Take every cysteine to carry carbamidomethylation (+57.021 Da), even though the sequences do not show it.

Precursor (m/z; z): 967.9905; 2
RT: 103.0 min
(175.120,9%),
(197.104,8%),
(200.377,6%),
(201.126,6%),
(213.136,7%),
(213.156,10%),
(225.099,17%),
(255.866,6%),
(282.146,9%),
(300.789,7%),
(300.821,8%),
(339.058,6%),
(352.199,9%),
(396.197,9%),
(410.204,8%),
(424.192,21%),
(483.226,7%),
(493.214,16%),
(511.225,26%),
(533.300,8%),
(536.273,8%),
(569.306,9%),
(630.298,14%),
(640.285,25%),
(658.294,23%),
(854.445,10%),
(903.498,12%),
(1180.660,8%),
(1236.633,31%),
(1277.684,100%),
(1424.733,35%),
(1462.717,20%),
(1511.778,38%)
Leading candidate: AQSHSFPNYGLSLGLTSR
How sure: 90%
Alternatives: nothing close
Modifications: none
Theoretical neutral mass: 1933.9646 Da
Explained intensity: 66%
Backbone bonds with an ion: 5 of 17
Protein's organism: Rattus norvegicus
Observed mass: 1933.966 Da
Annotated peaks:
(175.120,9%) "y1",
(197.104,8%) "internal SH-28",
(200.377,6%) "unknown",
(201.126,6%) "unknown",
(213.136,7%) "unknown",
(213.156,10%) "unknown",
(225.099,17%) "internal SH",
(255.866,6%) "unknown",
(282.146,9%) "unknown",
(300.789,7%) "unknown",
(300.821,8%) "unknown",
(339.058,6%) "unknown",
(352.199,9%) "unknown",
(396.197,9%) "a4",
(410.204,8%) "unknown",
(424.192,21%) "b4",
(483.226,7%) "a5",
(493.214,16%) "b5-18",
(511.225,26%) "b5",
(533.300,8%) "y5",
(536.273,8%) "unknown",
(569.306,9%) "unknown",
(630.298,14%) "a6",
(640.285,25%) "b6-18",
(658.294,23%) "b6",
(854.445,10%) "unknown",
(903.498,12%) "unknown",
(1180.660,8%) "unknown",
(1236.633,31%) "unknown",
(1277.684,100%) "y12",
(1424.733,35%) "y13",
(1462.717,20%) "unknown",
(1511.778,38%) "y14"

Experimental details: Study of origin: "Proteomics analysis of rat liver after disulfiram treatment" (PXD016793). Organism(s): Rattus norvegicus. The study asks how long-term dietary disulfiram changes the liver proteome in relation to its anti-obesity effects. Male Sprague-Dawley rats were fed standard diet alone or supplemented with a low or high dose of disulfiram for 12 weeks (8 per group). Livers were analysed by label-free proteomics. Proteolytic enzyme: trypsin. Instrument: Q Exactive, HCD.